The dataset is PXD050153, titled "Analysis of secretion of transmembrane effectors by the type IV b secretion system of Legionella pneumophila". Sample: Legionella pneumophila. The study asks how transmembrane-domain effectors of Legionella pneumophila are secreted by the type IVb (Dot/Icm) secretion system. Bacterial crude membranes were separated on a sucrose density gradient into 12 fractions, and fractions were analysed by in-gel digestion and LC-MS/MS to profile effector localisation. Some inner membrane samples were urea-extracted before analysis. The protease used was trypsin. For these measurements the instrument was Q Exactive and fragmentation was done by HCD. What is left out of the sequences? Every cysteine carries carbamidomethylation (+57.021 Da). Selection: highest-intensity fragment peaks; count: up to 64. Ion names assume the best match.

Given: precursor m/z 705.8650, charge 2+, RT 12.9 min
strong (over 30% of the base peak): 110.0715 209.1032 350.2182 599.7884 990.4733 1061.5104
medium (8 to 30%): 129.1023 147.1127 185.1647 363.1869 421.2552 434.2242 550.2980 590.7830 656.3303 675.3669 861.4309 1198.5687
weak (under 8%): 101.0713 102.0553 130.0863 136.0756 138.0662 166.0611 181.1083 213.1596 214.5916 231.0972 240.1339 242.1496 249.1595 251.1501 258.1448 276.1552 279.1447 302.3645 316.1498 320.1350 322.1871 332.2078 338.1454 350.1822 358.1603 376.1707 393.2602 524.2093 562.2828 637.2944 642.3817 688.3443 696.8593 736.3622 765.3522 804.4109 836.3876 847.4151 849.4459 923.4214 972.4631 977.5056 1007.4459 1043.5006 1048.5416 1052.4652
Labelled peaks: 147.1127 = y1 +K; 276.1552 = y2 +E; 363.1869 = y3 +S; 434.2242 = y4 +A; 562.2828 = y5 +Q; 675.3669 = y6 +L; 804.4109 = y7 +E; 861.4309 = y8 +G; 990.4733 = y9 +E; 1061.5104 = y10 +A; 1198.5687 = y11 +H; 599.7884 = y11^2; 656.3303 = y12^2 +I; 213.1596 = b2 +VI; 350.2182 = b3 +H; 421.2552 = b4 +A; 550.2980 = b5 +E; 736.3622 = b7 +GE; 849.4459 = b8 +L; 977.5056 = b9 +Q; 1048.5416 = b10 +A; 129.1023 = y1-H2O; 130.0863 = y1-NH3; 258.1448 = y2-H2O; 972.4631 = y9-H2O; 1043.5006 = y10-H2O; 590.7830 = y11-H2O^2; 332.2078 = b3-H2O; 185.1647 = a2; 393.2602 = a4; 696.8593 = precursor-H2O^2; 181.1083 = HA-CO internal; 209.1032 = HA internal; 242.1496 = LQ internal; 251.1501 = IH internal; 320.1350 = HAE-H2O internal; 322.1871 = IHA internal; 338.1454 = HAE internal; 101.0713 = immonium Q; 102.0553 = immonium E; 110.0715 = immonium H
ID: VIHAEGELQASEK
Match probability: 0.99
Mods: none; Chemical formula: C60H99N17O22; Calculated mass: 1409.7151 Da; Precursor error: +0.3 ppm; Bond coverage: 12 of 12; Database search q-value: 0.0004; Order not shown by the fragments: none